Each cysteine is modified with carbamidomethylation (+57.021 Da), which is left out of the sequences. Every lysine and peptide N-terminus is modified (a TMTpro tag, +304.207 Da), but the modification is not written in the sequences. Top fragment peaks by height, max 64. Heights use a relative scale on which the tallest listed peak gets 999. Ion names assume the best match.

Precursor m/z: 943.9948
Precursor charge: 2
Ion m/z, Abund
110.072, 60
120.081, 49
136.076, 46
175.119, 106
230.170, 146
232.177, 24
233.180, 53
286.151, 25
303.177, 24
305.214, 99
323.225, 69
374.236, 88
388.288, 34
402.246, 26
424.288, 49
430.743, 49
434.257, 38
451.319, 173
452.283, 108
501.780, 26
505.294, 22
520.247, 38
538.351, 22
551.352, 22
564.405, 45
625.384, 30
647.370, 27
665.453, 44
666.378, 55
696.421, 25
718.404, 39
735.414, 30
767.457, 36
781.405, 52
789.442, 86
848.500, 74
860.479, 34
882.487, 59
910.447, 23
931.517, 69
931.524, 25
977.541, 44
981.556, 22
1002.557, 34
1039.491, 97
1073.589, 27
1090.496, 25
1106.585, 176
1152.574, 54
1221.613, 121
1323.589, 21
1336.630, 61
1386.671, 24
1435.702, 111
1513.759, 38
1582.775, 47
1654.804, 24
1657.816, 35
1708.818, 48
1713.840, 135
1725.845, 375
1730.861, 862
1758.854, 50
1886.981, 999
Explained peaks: 175.119 (y1), 303.177 (y2), 402.246 (y3), 735.414 (y6), 848.500 (y7), 977.541 (y8), 1106.585 (y9), 1221.613 (y10), 1336.630 (y11), 1435.702 (y12), 452.283 (b1), 551.352 (b2), 666.378 (b3), 781.405 (b4), 910.447 (b5), 1039.491 (b6), 1152.574 (b7), 1386.671 (b9), 286.151 (y2-17), 424.288 (a1), 1886.981 (parent), 120.081 (F immonium), 136.076 (Y immonium), 305.214 (cleaved tag)
What it could be:
* FVDDEELAYVVQR - 0.99
Elemental formula: C79[13C]7H132N18[15N]2O27; Calculated monoisotopic mass: 1885.9746 Da; Precursor mass error: +0.2 ppm; Bonds covered: 11 of 12; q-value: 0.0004; Neutral mass: 1885.975 Da; Stretches of unproven order: A8-Y9

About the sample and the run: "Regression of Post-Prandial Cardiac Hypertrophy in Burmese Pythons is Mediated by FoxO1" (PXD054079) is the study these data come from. The sample originates from Python bivittatus. enzyme=trypsin. These spectra were measured on Q Exactive HF-X. Note that fragments of known charge are reported as if singly charged.